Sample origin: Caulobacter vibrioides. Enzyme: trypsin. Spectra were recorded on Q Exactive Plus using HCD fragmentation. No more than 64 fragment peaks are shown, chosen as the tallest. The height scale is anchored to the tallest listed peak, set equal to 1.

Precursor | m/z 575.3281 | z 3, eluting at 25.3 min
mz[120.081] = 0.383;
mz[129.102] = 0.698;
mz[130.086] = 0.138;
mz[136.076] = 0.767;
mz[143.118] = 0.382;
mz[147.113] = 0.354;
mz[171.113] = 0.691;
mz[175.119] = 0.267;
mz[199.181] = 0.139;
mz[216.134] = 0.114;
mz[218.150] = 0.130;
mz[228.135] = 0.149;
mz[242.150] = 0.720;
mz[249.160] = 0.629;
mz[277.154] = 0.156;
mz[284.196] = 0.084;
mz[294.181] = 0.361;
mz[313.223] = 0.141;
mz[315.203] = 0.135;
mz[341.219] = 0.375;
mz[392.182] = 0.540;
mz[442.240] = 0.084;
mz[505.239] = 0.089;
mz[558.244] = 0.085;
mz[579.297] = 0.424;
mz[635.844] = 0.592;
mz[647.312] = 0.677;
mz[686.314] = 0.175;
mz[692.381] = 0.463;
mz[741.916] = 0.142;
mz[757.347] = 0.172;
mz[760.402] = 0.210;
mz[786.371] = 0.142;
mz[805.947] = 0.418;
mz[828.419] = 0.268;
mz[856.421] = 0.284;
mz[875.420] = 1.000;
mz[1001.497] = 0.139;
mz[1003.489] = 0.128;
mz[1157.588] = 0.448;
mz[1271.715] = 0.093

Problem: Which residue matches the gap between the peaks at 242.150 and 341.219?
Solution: The distance between the peaks is 99.069, which fits the residue mass of valine (V), 99.068.

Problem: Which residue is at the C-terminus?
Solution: K = lysine.

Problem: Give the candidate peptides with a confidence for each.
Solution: LGAVIIGVSKDSAASHAK 99%

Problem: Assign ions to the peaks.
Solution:
- 129.102: y1-H2O
- 130.086: y1-NH3
- 143.118: a2
- 147.113: y1
- 171.113: b2
- 216.134: internal SK
- 218.150: y2
- 228.135: internal GAV
- 242.150: b3
- 284.196: internal AVI
- 313.223: a4
- 315.203: internal VSK
- 341.219: b4
- 442.240: y4
- 579.297: y12(2+)
- 635.844: y13(2+)
- 692.381: y14(2+)
- 741.916: y15(2+)
- 786.371: y8
- 805.947: y17(2+)
- 1001.497: y10
- 1157.588: y12
Probable co-eluting peptide: YIDIAASEGGR (2+), giving y1 175.119, b2 277.154, b3 392.182, y5 505.239, y7 647.312, y9 875.420